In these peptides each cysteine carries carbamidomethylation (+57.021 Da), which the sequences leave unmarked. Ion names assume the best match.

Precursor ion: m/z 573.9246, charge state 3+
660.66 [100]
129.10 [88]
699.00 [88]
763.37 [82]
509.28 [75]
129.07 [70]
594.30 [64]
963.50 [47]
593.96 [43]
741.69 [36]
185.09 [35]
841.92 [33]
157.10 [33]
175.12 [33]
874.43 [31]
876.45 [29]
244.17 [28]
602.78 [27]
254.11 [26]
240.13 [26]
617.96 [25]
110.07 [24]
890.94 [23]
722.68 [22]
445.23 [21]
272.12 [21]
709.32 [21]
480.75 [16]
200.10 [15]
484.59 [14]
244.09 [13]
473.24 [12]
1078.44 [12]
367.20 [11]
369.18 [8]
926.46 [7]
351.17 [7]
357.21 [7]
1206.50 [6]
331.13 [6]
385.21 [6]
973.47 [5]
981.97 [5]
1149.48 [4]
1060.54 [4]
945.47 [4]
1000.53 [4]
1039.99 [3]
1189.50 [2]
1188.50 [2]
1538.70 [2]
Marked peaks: 175.12 (y1), 185.09 (b3²⁺), 240.13 (b2), 351.17 (b3-H2O), 369.18 (b3), 445.23 (y8²⁺), 480.75 (y9²⁺), 602.78 (y11²⁺)
Best candidate: [Gln->pyro-Glu]-QKEM[Oxidation]DEAATAEERGR - fairly confident, 90%
Share of listed intensity explained: 13% | Bond coverage: 6 of 14 | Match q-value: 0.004 | From protein: Eukaryotic translation initiation factor 4 gamma 1 (EIF4G1, Q04637) | Residues: 865-879 | Taxon: Homo sapiens

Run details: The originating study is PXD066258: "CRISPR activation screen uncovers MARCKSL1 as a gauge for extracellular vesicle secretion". The sample under study is from Homo sapiens. Peptides were produced with trypsin as the protease. For these spectra the fragmentation method was HCD.